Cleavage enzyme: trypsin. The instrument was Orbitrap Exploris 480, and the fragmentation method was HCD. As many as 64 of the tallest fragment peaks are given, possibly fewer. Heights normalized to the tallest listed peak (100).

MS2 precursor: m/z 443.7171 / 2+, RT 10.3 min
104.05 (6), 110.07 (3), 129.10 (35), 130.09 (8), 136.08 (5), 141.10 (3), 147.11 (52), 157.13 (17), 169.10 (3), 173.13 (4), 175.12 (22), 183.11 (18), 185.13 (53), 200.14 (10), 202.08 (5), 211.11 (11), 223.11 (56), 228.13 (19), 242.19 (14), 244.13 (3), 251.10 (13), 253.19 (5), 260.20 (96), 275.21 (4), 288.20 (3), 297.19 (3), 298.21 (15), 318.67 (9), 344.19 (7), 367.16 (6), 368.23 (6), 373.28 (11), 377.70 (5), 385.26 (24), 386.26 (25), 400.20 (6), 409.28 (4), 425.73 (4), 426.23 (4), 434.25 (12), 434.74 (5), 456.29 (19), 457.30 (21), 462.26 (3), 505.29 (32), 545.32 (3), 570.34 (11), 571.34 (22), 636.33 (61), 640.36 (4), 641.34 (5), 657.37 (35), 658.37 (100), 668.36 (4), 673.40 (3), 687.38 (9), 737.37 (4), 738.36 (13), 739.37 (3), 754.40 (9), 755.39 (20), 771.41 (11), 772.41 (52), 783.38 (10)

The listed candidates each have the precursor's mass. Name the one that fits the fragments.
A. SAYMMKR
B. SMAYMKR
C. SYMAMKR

Final answer: C, SYMAMKR. Matching the b and y ions to the spectrum gives 3 for A, 4 for B and 7 for C.

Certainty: secure, 99%
Peak annotations: y1 at 175.12, y3 at 434.25, y4 at 505.29, y5 at 636.33, y5++ at 318.67, y6++ at 400.20, b2 at 251.10, a2 at 223.11, immonium M at 104.05, immonium Y at 136.08
Probable co-eluting peptide: LNSNAPIR/2 at m/z 442.75, with b2 at 228.13, y2 at 288.20, y3 at 385.26, y4 at 456.29, y5 at 570.34, y6 at 657.37, y7 at 771.41